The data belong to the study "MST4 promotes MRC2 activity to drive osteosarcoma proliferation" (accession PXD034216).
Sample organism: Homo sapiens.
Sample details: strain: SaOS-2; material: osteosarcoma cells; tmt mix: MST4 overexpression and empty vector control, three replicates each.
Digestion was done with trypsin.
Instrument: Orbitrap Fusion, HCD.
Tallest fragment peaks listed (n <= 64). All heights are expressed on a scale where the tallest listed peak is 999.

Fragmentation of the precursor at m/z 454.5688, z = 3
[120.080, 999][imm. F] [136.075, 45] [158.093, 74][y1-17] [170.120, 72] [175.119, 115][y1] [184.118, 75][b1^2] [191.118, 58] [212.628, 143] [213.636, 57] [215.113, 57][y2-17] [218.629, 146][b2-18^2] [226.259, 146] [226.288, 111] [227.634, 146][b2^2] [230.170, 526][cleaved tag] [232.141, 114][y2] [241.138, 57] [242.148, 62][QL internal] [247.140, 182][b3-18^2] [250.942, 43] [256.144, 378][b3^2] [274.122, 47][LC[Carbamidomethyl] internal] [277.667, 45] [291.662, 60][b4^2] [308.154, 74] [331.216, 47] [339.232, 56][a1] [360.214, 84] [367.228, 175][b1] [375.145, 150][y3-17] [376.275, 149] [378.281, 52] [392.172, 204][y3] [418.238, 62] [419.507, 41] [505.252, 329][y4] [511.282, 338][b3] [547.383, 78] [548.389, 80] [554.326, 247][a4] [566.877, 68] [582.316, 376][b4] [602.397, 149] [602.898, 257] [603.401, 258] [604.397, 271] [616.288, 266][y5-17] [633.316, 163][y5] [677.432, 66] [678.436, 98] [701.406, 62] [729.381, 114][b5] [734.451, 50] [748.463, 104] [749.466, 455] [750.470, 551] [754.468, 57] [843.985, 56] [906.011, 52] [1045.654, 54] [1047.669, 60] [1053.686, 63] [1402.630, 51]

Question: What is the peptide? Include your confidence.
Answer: [TMT6plex]-HSGAFQLC[Carbamidomethyl]GR
Probability: 0.99
Runners-up: none

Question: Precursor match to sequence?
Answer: The theoretical value, m/z 454.5697, yields a relative error of -2.0 ppm.